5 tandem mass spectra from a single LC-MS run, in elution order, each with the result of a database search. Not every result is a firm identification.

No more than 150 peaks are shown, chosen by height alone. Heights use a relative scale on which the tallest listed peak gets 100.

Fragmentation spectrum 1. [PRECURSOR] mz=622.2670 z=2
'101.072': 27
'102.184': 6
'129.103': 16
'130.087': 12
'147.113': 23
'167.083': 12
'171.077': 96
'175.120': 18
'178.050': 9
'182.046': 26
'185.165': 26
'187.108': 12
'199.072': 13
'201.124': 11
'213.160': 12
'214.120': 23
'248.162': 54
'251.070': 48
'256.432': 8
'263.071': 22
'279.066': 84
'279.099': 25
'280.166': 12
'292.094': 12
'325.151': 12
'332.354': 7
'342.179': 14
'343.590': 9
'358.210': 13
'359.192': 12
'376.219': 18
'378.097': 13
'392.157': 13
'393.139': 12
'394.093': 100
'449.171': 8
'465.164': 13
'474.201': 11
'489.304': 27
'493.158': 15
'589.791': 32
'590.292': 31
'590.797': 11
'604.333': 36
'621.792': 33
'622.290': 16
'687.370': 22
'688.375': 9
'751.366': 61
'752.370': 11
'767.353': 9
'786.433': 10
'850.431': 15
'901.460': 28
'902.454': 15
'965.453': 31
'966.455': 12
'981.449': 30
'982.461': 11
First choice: DM[Dioxidation]DVM[Oxidation]DLQTK
Estimated probability: 0.85
Also possible: n/a
Calculated monoisotopic mass: 1242.5108 Da
Peak annotations: 101.072 [Imm-Q]; 129.103 [y(1)-H2O]; 130.087 [y(1)-NH3]; 147.113 [y(1)]; 248.162 [y(2)]; 251.070 [a(2)]; 263.071 [M[Oxidation]D internal]; 279.066 [b(2)]; 358.210 [y(3)-H2O]; 359.192 [y(3)-NH3]; 376.219 [y(3)]; 394.093 [b(3)]; 465.164 [a(4)]; 489.304 [y(4)]; 493.158 [b(4)]; 604.333 [y(5)]; 687.370 [y(6)-CH4SO]; 688.375 [y(6)-CH4SO isotope]; 751.366 [y(6)]; 752.370 [y(6) isotope]; 786.433 [y(7)-CH4SO]; 850.431 [y(7)]; 901.460 [y(8)-CH4SO]; 965.453 [y(8)]; 966.455 [y(8) isotope]

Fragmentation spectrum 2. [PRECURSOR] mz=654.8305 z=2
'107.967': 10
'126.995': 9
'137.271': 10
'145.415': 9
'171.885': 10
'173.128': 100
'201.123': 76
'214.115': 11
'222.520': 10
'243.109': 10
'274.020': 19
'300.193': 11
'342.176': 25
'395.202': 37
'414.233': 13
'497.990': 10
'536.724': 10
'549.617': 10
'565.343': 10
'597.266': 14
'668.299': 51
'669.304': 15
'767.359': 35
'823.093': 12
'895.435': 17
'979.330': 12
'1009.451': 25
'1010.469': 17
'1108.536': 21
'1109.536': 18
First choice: TVVNQVASN[Deamidated]GYR
Estimated probability: 0.98
Also possible: n/a
Calculated monoisotopic mass: 1307.6470 Da
Peak annotations: 173.128 [a(2)]; 201.123 [b(2)]; 243.109 [NQ internal]; 300.193 [b(3)]; 342.176 [VNQ internal]; 395.202 [y(3)]; 414.233 [b(4)]; 597.266 [y(5)]; 668.299 [y(6)]; 669.304 [y(6) isotope]; 767.359 [y(7)]; 895.435 [y(8)]; 1009.451 [y(9)]; 1108.536 [y(10)]; 1109.536 [y(10) isotope]

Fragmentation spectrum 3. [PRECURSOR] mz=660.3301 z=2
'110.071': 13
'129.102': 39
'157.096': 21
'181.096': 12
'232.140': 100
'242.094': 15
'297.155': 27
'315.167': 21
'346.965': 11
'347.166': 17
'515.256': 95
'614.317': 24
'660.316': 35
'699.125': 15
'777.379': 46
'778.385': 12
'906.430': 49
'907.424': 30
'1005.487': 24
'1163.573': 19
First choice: GVGTVEYVPAN[Deamidated]GR
Estimated probability: 0.99
Also possible: n/a
Calculated monoisotopic mass: 1318.6517 Da
Peak annotations: 129.102 [a(2)]; 157.096 [b(2)]; 232.140 [y(2)]; 297.155 [b(4)-H2O]; 315.167 [b(4)]; 347.166 [y(3)]; 515.256 [y(5)]; 614.317 [y(6)]; 777.379 [y(7)]; 778.385 [y(7) isotope]; 906.430 [y(8)]; 1005.487 [y(9)]; 1163.573 [y(11)]

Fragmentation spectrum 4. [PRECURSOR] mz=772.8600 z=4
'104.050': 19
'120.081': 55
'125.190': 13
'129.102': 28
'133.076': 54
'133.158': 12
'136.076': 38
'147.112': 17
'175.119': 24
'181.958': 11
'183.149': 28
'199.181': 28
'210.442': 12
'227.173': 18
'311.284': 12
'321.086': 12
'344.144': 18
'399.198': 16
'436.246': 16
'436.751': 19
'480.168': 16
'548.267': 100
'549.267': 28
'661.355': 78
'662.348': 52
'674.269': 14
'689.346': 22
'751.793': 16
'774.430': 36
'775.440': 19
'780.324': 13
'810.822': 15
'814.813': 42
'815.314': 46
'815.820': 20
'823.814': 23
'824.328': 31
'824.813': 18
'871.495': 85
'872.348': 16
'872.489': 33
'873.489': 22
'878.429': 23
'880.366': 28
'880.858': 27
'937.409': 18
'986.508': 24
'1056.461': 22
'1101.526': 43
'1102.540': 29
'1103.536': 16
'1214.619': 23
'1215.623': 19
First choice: LHFHDC[Carbamidomethyl]FVN[Deamidated]GC[Carbamidomethyl]DGSLLLDDPILGGTGEK at M+1
Estimated probability: 0.45
Also possible: LHFHDC[Carbamidomethyl]FVNGC[Carbamidomethyl]DGSLLLDDPILGGTGEK at M+2 (0.45)
Taxon: Physcomitrium patens
Peak annotations (first sequence): 120.081 [Imm-F]; 129.102 [y(1)-H2O]; 147.112 [y(1)]; 199.181 [LL-CO internal]; 227.173 [LL internal]; 344.144 [LDD internal]; 436.246 [y(9)²⁺]; 436.751 [y(9)²⁺ isotope]; 548.267 [y(6)]; 549.267 [y(6) isotope]; 661.355 [y(7)]; 815.314 [b(14)-H2O²⁺]; 815.820 [b(14)-H2O²⁺ isotope]; 824.328 [b(14)²⁺]; 871.495 [y(9)]; 872.348 [b(15)-NH3²⁺]; 937.409 [b(16)²⁺]; 986.508 [y(10)]; 1056.461 [b(8)]; 1101.526 [y(11)]; 1214.619 [y(12)]; 1215.623 [y(12) isotope]

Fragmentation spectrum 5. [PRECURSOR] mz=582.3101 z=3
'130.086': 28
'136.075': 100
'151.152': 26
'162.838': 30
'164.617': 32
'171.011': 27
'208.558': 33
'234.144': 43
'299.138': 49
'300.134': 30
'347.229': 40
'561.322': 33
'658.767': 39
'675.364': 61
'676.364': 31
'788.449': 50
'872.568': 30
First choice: YYSQTVTLLNDVLSK at M+1
Estimated probability: 0.90
Also possible: n/a
Calculated monoisotopic mass: 1742.9091 Da | Taxon: Physcomitrium patens
Peak annotations: 130.086 [y(1)-NH3]; 136.075 [Imm-Y]; 234.144 [y(2)]; 299.138 [a(2)]; 347.229 [y(3)]; 561.322 [y(5)]; 675.364 [y(6)]; 676.364 [y(6) isotope]; 788.449 [y(7)]

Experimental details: Organisms in this study: Physcomitrium patens and Arabidopsis thaliana. The digestion used trypsin. Acquisition instrument: Q Exactive.